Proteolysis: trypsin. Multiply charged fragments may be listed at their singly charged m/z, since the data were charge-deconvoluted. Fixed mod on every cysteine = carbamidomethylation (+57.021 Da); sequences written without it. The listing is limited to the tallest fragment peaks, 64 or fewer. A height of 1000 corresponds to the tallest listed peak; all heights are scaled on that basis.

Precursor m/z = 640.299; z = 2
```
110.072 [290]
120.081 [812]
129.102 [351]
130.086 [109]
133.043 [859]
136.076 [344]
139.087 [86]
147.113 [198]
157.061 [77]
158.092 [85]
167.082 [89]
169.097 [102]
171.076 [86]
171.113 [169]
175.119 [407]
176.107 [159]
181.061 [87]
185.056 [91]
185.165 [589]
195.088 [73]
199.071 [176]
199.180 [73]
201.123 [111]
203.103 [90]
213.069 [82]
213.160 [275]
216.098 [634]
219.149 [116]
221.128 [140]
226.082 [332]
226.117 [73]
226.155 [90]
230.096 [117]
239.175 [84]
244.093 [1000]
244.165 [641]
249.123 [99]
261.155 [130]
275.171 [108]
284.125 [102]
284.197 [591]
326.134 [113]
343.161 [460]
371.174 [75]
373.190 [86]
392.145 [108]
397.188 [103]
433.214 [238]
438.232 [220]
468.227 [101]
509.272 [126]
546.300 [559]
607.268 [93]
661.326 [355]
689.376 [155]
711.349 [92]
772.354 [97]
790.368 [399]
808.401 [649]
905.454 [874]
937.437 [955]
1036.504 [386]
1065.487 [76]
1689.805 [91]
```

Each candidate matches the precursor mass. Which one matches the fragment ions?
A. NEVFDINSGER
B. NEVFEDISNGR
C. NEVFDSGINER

NEVFEDISNGR, candidate B. Per candidate, the matched b and y ions number 6 for A, 9 for B and 6 for C.

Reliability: almost certain, 99%
Fragment matches: F immonium 120.081; y1-NH3 158.092; y1 175.119; internal IS 201.123; a2 216.098; b2-H2O 226.082; b2 244.093; b3-NH3 326.134; b3 343.161; internal FED 392.145; y4 433.214; y5 546.300; y6 661.326; y7-H2O 772.354; y7 790.368; y8 937.437; y9 1036.504